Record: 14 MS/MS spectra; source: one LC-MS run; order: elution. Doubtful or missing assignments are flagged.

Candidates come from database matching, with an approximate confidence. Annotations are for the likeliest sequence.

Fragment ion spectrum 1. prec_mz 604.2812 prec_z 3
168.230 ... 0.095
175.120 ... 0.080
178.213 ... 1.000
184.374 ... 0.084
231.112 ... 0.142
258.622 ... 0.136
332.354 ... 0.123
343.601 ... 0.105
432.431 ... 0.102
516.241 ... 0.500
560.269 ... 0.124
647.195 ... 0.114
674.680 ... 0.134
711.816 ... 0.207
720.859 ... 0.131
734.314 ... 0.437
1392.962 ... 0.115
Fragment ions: 175.12 y1, 516.24 y4, 258.62 y4^2+, 734.31 y6, 711.82 y11^2+
Plausible peptides:
  QFLSETEK[GG]MSPEDR - 0.90
PTMs: a diglycine remnant of ubiquitin on K8; Calculated mass: 1809.8203 Da; Bond coverage: 4 of 13; Observed mass: 1809.822 Da; Order not fixed by the main ion series: Q1-L3, S4-K8, M9-S10, P11-D13

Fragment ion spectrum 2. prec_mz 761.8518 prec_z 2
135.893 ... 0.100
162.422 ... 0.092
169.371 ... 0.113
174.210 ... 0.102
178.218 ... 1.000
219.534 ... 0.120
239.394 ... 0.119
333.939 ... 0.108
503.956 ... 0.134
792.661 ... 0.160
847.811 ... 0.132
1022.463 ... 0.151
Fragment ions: 1022.46 y7
Plausible peptides:
  SLNWEEMEK[GG]SR - 0.60
  none of these - 0.40
Observed mass: 1521.689 Da

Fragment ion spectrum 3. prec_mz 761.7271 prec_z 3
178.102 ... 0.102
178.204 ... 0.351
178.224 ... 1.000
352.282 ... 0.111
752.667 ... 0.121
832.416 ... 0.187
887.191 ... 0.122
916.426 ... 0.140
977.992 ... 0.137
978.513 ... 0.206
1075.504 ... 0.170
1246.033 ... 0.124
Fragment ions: 832.42 y7, 1075.50 y9, 977.99 y17^2+
Plausible peptides:
  VAASPK[GG]SPTAALNESLVEC[Carbamidomethyl]PK - 0.60
  none of these - 0.40
Observed mass: 2282.159 Da

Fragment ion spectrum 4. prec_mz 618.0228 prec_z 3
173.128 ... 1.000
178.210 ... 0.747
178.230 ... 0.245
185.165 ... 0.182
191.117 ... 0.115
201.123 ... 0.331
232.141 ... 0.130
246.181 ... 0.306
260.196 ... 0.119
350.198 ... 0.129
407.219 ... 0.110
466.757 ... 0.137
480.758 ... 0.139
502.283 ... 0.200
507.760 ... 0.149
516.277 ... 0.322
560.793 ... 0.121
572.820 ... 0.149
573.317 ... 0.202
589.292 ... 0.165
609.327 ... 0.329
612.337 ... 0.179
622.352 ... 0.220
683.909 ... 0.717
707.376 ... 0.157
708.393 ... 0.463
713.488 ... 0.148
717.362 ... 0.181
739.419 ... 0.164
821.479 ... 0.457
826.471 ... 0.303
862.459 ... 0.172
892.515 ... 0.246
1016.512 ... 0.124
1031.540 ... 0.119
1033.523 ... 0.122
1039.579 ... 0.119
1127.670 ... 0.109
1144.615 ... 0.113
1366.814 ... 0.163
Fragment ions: 260.20 y2, 713.49 y7, 1127.67 y10, 1366.81 y13, 683.91 y13^2+, 826.47 y16^2+, 201.12 b2, 739.42 y14-H2O^2+, 707.38 b8-H2O, 173.13 a2, 612.34 p-NH3^3+
Plausible peptides:
  TVGVEPAADGK[GG]GVVVVIK - 0.90
PTMs: a diglycine remnant of ubiquitin on K11; Calculated mass: 1851.0466 Da; Bond coverage: 5 of 17; Observed mass: 1851.047 Da; Order not fixed by the main ion series: T1-V2, G3-E5, P6-A8, D9-K11, G12-V16, I17-K18
Likely co-fragmented peptide: KKGTHFNFAIVFTDVK (3+, m/z 618.01): 246.18 y2, 609.33 y5, 708.39 y6, 821.48 y7, 892.52 y8, 1031.54 b9, 1039.58 y9

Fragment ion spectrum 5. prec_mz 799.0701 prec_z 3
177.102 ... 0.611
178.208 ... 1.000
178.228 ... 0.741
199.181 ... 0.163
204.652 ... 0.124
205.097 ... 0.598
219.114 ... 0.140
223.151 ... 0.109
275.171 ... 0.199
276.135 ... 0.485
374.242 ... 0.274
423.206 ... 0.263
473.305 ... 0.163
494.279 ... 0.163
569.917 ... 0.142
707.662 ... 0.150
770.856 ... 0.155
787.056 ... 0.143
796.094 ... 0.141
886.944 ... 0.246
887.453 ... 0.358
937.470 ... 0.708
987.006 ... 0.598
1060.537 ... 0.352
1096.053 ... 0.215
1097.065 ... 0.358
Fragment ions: 275.17 y2, 374.24 y3, 473.31 y4, 886.94 y14^2+, 937.47 y15^2+, 987.01 y16^2+, 1060.54 y17^2+, 1096.05 y18^2+, 205.10 b2, 276.14 b3, 423.21 b4, 177.10 a2, 219.11 internal-FA
Plausible peptides:
  GFAFVTFDDHDTVDK[GG]IVVQK - 0.90
PTMs: a diglycine remnant of ubiquitin on K15; Calculated mass: 2394.1856 Da; Bond coverage: 8 of 19; Observed mass: 2394.188 Da; Order not fixed by the main ion series: G1-F2, F7-I16, Q19-K20

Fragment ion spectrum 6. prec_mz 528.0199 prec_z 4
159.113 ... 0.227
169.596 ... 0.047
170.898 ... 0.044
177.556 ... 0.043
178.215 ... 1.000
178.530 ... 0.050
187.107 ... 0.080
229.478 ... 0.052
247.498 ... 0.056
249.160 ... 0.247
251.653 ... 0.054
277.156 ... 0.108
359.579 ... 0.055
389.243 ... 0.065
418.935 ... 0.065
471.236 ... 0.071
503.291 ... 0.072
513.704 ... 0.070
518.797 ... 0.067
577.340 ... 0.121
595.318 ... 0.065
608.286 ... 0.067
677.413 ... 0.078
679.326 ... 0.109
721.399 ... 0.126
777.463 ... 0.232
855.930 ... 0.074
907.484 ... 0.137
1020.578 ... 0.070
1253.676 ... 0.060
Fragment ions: 503.29 y3, 721.40 y5, 907.48 y6, 1020.58 y7, 187.11 b2, 159.11 a2
Plausible peptides:
  SVVNMEWDKIWAFNK[GG]K - 0.90
PTMs: a diglycine remnant of ubiquitin on K15; Calculated mass: 2108.0513 Da; Bond coverage: 5 of 15; Observed mass: 2108.050 Da; Order not fixed by the main ion series: S1-V2, V3-K9, A12-F13, N14-K16

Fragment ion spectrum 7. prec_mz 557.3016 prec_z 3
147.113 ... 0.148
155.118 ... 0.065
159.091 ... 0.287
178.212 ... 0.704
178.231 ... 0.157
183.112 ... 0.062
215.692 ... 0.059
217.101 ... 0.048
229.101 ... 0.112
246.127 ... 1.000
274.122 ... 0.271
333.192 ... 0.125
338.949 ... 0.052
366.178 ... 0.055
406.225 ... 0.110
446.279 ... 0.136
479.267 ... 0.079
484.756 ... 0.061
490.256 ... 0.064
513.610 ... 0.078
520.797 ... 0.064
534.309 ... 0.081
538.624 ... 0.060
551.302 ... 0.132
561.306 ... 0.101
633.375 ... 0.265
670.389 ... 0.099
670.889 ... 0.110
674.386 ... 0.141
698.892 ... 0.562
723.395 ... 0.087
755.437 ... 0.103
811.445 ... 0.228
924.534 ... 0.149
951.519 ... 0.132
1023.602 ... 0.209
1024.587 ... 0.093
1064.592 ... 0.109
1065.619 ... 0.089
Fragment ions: 147.11 y1, 333.19 y2, 446.28 y3, 561.31 y4, 674.39 y5, 811.45 y6, 406.23 y6^2+, 924.53 y7, 1023.60 y8, 633.38 y9^2+, 698.89 y10^2+, 755.44 y11^2+, 274.12 b2, 490.26 b7-NH3^2+, 246.13 a2, 551.30 p-H2O^3+, 366.18 internal-HID, 159.09 immonium W
Plausible peptides:
  C[Carbamidomethyl]LMK[GG]VLHIDLWK - 0.99
PTMs: carbamidomethylation on C1 and a diglycine remnant of ubiquitin on K4; Calculated mass: 1668.8844 Da; Bond coverage: 11 of 11; Observed mass: 1668.883 Da; Order not fixed by the main ion series: none

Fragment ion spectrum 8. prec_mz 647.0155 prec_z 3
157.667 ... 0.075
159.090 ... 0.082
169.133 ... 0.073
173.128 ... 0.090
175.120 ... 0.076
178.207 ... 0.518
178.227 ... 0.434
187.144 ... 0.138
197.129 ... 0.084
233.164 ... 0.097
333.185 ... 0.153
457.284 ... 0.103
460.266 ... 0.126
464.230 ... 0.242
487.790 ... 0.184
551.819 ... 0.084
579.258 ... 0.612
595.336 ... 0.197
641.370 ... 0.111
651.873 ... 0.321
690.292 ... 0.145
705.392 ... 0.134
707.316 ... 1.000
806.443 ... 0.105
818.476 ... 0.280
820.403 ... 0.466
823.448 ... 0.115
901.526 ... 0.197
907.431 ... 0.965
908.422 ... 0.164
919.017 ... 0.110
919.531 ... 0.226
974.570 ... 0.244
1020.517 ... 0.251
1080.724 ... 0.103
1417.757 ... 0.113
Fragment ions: 175.12 y1, 333.19 y3, 464.23 y4, 579.26 y5, 707.32 y6, 820.40 y7, 907.43 y8, 1020.52 y9, 457.28 b3, 705.39 b5, 818.48 b6, 919.53 b7, 460.27 b7^2+, 690.29 y6-NH3, 197.13 b2-H2O, 901.53 b7-H2O, 551.82 b9-NH3^2+, 187.14 a2
Plausible peptides:
  LTK[GG]TFLTLSLQDMASR - 0.99
PTMs: a diglycine remnant of ubiquitin on K3; Calculated mass: 1938.0244 Da; Bond coverage: 11 of 15; Observed mass: 1938.025 Da; Order not fixed by the main ion series: L1-K3, T4-F5, A14-S15

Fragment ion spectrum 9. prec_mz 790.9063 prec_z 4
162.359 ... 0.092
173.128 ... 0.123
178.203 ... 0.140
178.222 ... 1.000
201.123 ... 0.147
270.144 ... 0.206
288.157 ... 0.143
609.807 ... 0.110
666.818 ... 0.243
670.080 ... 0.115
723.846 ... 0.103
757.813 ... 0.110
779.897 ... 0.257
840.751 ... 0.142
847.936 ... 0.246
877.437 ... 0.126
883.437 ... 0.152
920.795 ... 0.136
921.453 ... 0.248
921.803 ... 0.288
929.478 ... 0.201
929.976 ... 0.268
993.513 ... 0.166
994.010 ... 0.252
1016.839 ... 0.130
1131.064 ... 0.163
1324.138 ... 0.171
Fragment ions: 666.82 y12^2+, 779.90 y14^2+, 929.48 y16^2+, 993.51 y17^2+, 1131.06 y19^2+, 1324.14 y22^2+, 920.80 y23^3+, 201.12 b2, 288.16 b3, 270.14 b3-H2O, 883.44 b8-NH3, 173.13 a2, 929.98 y16^2+ isotope, 994.01 y17^2+ isotope
Plausible peptides:
  ISSLLEEQFQQGK[GG]LLAC[Carbamidomethyl]IASRPGQC[Carbamidomethyl]GR - 0.90
PTMs: a diglycine remnant of ubiquitin on K13, carbamidomethylation on C17 and carbamidomethylation on C25; Calculated mass: 3159.5917 Da; Bond coverage: 9 of 26; Observed mass: 3159.596 Da; Order not fixed by the main ion series: I1-S2, E6-Q8, F9-Q10, G12-K13, A16-R27

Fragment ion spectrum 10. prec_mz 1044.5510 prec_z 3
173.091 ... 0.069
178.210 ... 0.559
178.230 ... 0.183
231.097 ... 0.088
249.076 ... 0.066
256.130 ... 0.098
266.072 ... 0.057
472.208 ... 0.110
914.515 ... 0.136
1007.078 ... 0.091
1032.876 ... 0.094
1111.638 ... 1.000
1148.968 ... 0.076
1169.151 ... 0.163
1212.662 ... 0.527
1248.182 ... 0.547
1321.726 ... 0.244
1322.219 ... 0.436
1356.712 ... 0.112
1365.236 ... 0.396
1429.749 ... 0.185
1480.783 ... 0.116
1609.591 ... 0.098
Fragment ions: 914.52 y7, 1111.64 y19^2+, 1169.15 y20^2+, 1212.66 y21^2+, 1248.18 y22^2+, 1321.73 y23^2+, 1365.24 y24^2+, 1429.75 y25^2+, 173.09 b2, 1356.71 y24-NH3^2+, 256.13 b3-H2O, 472.21 b5-H2O, 231.10 internal-TE, 1322.22 y23^2+ isotope
Plausible peptides:
  TATESFASDPILYRPVAVALDTK[GG]GPEIR - 0.90
PTMs: a diglycine remnant of ubiquitin on K23; Calculated mass: 3130.6299 Da; Bond coverage: 9 of 27; Observed mass: 3130.631 Da; Order not fixed by the main ion series: T1-A2, P10-D21, T22-R28

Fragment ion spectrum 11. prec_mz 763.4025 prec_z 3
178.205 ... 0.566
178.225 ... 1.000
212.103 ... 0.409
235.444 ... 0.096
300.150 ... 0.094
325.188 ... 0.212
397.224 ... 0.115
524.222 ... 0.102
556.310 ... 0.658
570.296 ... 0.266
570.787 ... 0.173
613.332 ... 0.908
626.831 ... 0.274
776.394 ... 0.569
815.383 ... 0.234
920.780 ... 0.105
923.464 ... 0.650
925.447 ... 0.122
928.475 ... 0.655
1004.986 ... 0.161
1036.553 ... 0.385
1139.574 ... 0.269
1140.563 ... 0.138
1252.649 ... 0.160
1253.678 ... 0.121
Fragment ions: 556.31 y6, 613.33 y7, 776.39 y8, 923.46 y9, 1036.55 y10, 815.38 b7, 928.48 b8, 1139.57 b10, 570.30 b10^2+, 1252.65 b11, 626.83 b11^2+, 212.10 internal-PN, 325.19 internal-LPN
Plausible peptides:
  K[GG]SLEGADLPNLLFYGPPGTGK - 0.90
PTMs: a diglycine remnant of ubiquitin on K1; Calculated mass: 2287.1848 Da; Bond coverage: 8 of 20; Observed mass: 2287.186 Da; Order not fixed by the main ion series: K1-D7, P9-N10, P16-K21

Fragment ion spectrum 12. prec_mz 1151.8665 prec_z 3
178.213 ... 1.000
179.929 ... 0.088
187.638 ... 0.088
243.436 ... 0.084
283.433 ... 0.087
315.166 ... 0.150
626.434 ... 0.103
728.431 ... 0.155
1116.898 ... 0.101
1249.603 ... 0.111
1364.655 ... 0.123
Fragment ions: 728.43 y7, 1249.60 y12, 1364.66 y13, 315.17 b3
Plausible peptides:
  NSLVSENEMMNEK[GG]LDQLDGSFDDPNTVVAK - 0.60
  none of these - 0.40
Observed mass: 3452.578 Da

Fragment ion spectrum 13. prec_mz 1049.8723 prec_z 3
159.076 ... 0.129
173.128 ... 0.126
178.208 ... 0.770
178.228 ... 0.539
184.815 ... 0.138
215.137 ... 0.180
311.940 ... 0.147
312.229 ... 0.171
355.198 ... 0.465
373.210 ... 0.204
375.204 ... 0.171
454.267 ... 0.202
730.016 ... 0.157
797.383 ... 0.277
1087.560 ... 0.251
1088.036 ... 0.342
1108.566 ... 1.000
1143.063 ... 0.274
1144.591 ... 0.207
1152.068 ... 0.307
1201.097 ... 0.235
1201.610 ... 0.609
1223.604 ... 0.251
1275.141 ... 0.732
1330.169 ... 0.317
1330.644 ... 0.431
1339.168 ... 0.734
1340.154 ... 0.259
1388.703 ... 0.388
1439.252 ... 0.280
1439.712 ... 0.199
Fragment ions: 797.38 y6, 1108.57 y9, 1223.60 y10, 1087.56 y17^2+, 1201.10 y19^2+, 159.08 b2, 373.21 b4, 1143.06 y18-NH3^2+, 1330.17 y21-NH3^2+, 355.20 b4-H2O, 454.27 b5-H2O, 375.20 internal-VQF
Plausible peptides:
  SALTVQFVQGIFVEK[GG]YDPTIEDSYRK - 0.90
PTMs: a diglycine remnant of ubiquitin on K15; Calculated mass: 3146.5924 Da; Bond coverage: 7 of 25; Observed mass: 3146.595 Da; Order not fixed by the main ion series: S1-A2, L3-T4, V5-F7, V8-Q9, G10-Y16, P18-I20, E21-K26

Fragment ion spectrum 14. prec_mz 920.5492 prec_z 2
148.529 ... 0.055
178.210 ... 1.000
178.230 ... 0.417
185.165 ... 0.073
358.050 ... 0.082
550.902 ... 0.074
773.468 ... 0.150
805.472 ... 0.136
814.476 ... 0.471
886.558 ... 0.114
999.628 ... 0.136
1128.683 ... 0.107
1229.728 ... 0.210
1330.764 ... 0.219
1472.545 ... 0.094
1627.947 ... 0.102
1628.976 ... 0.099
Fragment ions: 773.47 y6, 886.56 y7, 999.63 y8, 1128.68 y9, 1229.73 y10, 1330.76 y11, 1627.95 y14, 814.48 y14^2+, 805.47 y14-H2O^2+, 185.17 a2
Plausible peptides:
  VLPSITTEILK[GG]SVVAR - 0.90
PTMs: a diglycine remnant of ubiquitin on K11; Calculated mass: 1839.0829 Da; Bond coverage: 7 of 15; Observed mass: 1839.084 Da; Order not fixed by the main ion series: V1-L2, P3-I5, K11-R16

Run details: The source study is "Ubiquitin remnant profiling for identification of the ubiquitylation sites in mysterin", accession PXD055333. The sample comes from Homo sapiens. Sample details: strain: HEK293T; material: cells; extract: K-ε-GG ubiquitin remnant peptide enrichment. The sample was digested using trypsin. Instrument and fragmentation method: Orbitrap Fusion Lumos, HCD.